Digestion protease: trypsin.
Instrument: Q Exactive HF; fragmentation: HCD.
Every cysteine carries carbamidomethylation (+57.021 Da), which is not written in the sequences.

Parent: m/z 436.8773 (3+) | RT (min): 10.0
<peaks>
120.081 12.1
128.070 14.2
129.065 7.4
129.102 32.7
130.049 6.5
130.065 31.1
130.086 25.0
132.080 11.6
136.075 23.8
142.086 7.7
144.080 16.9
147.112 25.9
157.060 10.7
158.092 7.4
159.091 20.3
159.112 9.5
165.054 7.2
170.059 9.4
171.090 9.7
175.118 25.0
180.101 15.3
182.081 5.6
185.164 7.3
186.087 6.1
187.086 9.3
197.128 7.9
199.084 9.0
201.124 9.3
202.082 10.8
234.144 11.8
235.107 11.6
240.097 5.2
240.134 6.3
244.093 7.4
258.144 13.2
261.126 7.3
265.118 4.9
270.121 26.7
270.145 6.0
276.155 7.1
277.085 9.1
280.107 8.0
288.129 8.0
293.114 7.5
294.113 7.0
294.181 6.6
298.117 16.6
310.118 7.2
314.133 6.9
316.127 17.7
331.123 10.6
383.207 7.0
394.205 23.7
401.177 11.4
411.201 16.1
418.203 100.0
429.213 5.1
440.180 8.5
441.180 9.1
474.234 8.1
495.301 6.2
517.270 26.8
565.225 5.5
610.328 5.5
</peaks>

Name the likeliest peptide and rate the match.
SNEYANLVGGER
Match probability: 99%
Could also be: none in contention

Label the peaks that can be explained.
136.075 imm Y | 158.092 y1-NH3 | 175.118 y1 | 202.082 b2 | 244.093 int(GGE) | 331.123 b3 | 401.177 y4-NH3 | 418.203 y4 | 517.270 y5 | 565.225 b5

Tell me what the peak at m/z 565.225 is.
That peak, m/z 565.225, is b5: the first 5 residues (SNEYA), charge 1+.

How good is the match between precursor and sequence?
Theoretical m/z 436.8775; mass error -0.4 ppm.

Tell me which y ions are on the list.
y1, y4 and y5.